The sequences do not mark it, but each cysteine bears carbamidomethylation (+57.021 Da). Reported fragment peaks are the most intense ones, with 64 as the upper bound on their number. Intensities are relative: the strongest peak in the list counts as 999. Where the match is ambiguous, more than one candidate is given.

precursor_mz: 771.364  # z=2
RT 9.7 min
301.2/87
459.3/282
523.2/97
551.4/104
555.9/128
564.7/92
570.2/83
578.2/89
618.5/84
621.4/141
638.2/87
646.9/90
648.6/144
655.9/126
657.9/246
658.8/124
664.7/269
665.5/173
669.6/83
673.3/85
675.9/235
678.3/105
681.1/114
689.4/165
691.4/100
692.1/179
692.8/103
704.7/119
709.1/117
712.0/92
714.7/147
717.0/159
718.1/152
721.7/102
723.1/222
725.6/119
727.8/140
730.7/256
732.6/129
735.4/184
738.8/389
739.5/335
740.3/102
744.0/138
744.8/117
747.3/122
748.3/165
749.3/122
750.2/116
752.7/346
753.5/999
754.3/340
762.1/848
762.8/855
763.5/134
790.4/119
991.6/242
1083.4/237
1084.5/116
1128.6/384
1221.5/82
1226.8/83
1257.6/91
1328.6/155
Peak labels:
762.1: precursor-H2O(2+)
1128.6: y11
459.3: y5
991.6: y10
1083.4: b10
689.4: y7
1328.6: y13
621.4: b6-NH3
790.4: y8
1084.5: b10 M+1
551.4: b5
523.2: a5
1257.6: y12
638.2: b6
Sequences that fit:
1) NVAEHSNTTEGPTGK: 0.99
Elemental formula: C62H100N20O26; Bond coverage: 8 of 14; Observed mass: 1540.713 Da; Peptide ends: one end was not made by the enzyme; Residues whose order the peaks leave open: N1-V2, T9-E10, G11-K15

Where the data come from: Conditions of this sample: run type: standard; material: synthetic tryptic peptide pool. The fragmentation method was CID, and the measurements were made on Orbitrap Fusion ETD. Low-resolution MS/MS; allow 0.5 m/z on fragment masses. Material: synthetic peptides.